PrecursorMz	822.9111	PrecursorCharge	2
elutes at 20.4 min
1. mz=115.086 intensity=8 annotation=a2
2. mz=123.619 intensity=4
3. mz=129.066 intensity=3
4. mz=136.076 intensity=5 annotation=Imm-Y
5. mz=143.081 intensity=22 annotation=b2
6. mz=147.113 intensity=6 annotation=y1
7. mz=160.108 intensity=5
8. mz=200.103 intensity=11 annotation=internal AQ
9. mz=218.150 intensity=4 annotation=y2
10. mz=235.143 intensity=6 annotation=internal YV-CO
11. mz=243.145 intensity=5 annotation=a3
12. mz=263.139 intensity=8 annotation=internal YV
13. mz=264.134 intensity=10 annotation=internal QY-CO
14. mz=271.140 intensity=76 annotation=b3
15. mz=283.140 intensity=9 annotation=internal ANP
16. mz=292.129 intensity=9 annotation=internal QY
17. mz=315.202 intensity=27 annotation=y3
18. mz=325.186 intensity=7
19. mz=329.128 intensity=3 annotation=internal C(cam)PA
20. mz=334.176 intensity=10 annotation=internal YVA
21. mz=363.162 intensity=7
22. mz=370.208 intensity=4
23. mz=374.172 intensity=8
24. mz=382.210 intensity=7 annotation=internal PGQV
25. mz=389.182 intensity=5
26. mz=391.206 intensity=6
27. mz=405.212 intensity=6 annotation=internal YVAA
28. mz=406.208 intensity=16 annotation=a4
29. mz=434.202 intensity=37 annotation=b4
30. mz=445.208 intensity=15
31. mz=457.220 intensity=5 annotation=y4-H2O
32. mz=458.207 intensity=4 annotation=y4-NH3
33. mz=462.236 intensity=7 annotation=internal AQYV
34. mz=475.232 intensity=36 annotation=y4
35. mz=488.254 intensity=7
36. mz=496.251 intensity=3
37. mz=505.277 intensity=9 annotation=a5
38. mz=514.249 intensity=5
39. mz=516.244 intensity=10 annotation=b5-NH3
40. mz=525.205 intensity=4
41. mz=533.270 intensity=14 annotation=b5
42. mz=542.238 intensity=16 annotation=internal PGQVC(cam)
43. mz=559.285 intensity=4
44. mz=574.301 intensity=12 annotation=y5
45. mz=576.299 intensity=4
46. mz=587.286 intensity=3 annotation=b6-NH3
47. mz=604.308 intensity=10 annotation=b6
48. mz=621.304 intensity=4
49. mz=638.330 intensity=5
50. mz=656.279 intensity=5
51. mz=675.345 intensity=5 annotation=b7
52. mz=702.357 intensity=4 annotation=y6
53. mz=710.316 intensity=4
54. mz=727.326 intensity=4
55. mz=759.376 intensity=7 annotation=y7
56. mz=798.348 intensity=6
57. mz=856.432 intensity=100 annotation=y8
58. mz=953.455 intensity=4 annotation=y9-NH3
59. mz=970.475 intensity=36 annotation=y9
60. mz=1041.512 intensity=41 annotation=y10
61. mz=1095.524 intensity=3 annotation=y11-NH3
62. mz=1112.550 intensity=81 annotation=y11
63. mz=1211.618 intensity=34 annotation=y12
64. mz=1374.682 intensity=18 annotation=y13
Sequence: AAQYVAANPGQVC(cam)PAK
Estimated probability: 99%
Also possible: none close
Mods: carbamidomethylation on C13
Molecular formula: C71H113N21O22S
Calculated monoisotopic mass: 1643.8090 Da
Precursor error: -0.8 ppm
Backbone bonds with an ion: 14 of 15
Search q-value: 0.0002

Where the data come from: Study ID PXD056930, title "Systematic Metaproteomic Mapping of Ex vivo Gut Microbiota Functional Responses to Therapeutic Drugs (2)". The sample: organism: human gut metagenome; material: feces (ex vivo cultured gut microbiota). Digestion protease: trypsin. Instrument: Orbitrap Exploris 480 (fragmentation by HCD).